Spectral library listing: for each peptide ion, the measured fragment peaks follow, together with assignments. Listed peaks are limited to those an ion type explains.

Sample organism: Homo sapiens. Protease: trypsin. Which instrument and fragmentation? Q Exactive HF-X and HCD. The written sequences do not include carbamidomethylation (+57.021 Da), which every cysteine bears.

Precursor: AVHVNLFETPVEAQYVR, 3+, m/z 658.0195
(110.072, 325) <imm H>
(120.082, 830) <imm F>
(143.118, 175) <a2>
(169.134, 623) <internal-PV-CO>
(175.119, 566) <y1>
(197.128, 339) <internal-PV>
(308.176, 294) <b3>
(481.260, 384) <y8²⁺>
(521.287, 227) <b5>
(531.778, 191) <y9²⁺>
(565.317, 272) <y4>
(634.366, 607) <b6>
(636.350, 354) <y5>
(765.390, 1000) <y6>
(864.456, 304) <y7>
(961.505, 595) <y8>
Match confidence: 0.99

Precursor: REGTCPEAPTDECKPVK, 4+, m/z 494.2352
(102.056, 292) <imm E>
(129.103, 475) <y1-H2O>
(130.087, 180) <y1-NH3>
(133.044, 1000) <imm C(cam)>
(147.114, 328) <y1>
(269.128, 137) <b2-NH3>
(280.130, 125) <internal-PEA-H2O>
(286.151, 124) <b2>
(293.624, 133) <b5-H2O²⁺>
(298.142, 456) <internal-PEA>
(343.176, 129) <b3>
(343.237, 353) <y3>
(416.229, 307) <a4>
(426.211, 451) <b4-H2O>
(444.222, 513) <b4>
(457.563, 122) <y12³⁺>
(488.745, 147) <y8²⁺>
(537.270, 715) <y9²⁺>
(572.789, 472) <y10²⁺>
(576.257, 301) <a5>
(604.255, 818) <b5>
(628.309, 180) <y11-H2O²⁺>
(685.842, 193) <y12²⁺>
(830.342, 192) <b7>
(875.441, 174) <y7>
(976.488, 229) <y8>
(1073.539, 279) <y9>
Match confidence: 0.99